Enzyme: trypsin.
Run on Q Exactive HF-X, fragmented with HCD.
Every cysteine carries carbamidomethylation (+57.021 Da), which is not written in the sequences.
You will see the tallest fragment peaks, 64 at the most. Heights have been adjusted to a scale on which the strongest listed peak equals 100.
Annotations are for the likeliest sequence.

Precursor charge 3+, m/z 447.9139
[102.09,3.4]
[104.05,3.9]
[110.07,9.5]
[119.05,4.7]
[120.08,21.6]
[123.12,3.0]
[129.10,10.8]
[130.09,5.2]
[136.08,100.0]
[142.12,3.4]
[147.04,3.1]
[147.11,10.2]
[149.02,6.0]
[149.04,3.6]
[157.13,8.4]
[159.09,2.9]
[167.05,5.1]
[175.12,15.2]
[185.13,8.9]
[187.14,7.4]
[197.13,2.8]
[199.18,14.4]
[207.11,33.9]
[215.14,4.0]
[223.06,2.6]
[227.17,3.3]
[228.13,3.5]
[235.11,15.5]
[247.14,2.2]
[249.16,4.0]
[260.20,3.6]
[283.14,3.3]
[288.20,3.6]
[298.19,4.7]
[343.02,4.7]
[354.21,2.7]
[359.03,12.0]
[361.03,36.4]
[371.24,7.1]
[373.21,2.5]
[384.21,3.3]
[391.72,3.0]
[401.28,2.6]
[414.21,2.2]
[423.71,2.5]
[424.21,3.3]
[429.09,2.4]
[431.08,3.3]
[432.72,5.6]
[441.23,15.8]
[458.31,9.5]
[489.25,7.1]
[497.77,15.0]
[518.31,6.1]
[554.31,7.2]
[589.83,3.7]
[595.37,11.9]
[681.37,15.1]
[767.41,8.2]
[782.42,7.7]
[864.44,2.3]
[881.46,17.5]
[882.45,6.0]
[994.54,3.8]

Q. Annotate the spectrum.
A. 175.12 y1 +R, 288.20 y2 +I, 401.28 y3 +I, 458.31 y4 +G, 595.37 y5 +H, 298.19 y5^2+, 767.41 y7 +GD, 384.21 y7^2+, 881.46 y8 +N, 441.23 y8^2+, 994.54 y9 +L, 497.77 y9^2+, 554.31 y10^2+ +L, 589.83 y11^2+ +A, 235.11 b2 +YA, 864.44 y8-NH3, 432.72 y8-NH3^2+, 207.11 a2, 157.13 int. AL-CO, 185.13 int. AL, 199.18 int. LL-CO, 227.17 int. LL, 228.13 int. LN, 110.07 Imm-H, 136.08 Imm-Y

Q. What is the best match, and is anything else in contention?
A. YALLNGDHGIIR
Probability: 0.99

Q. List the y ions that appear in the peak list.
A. y1, y2, y3, y4, y5, y7, y8, y9, y10 and y11.

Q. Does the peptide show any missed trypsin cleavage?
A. Count: 0.